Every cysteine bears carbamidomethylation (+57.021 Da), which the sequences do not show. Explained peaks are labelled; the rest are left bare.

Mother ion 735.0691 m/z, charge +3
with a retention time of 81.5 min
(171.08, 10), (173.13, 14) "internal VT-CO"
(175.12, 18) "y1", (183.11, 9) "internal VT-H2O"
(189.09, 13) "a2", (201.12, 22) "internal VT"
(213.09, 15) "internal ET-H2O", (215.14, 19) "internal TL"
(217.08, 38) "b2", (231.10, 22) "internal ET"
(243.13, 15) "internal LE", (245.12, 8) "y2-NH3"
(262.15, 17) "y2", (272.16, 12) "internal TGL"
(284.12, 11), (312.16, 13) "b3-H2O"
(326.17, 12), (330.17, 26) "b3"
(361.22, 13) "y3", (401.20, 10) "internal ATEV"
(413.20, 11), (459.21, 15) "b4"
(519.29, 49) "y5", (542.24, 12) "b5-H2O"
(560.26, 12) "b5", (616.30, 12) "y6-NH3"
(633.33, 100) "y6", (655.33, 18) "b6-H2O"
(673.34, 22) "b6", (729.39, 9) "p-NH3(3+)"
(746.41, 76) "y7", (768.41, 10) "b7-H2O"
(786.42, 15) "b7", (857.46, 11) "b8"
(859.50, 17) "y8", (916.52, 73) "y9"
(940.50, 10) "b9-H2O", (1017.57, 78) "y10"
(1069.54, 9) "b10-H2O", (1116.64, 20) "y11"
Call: TDLETLLATEVTGLLNGTVSR, very strong
PTMs: none
Elemental formula: C94H163N25O35
Precursor mass error: +5.0 ppm
Intensity explained: 95%
Cleavages seen: 17 of 20
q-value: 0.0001
Order taken from the database: T1-D2, T9-E10, G17-T18

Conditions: Sample source (organism): Roseburia intestinalis L1-82. Conditions of this sample: strain: L1-82; genome: PRJNA30005; medium: YCFA with 0.5% glucose; time: mid-exponential phase. Digest: trypsin. MS/MS on Q Exactive, fragmentation by HCD.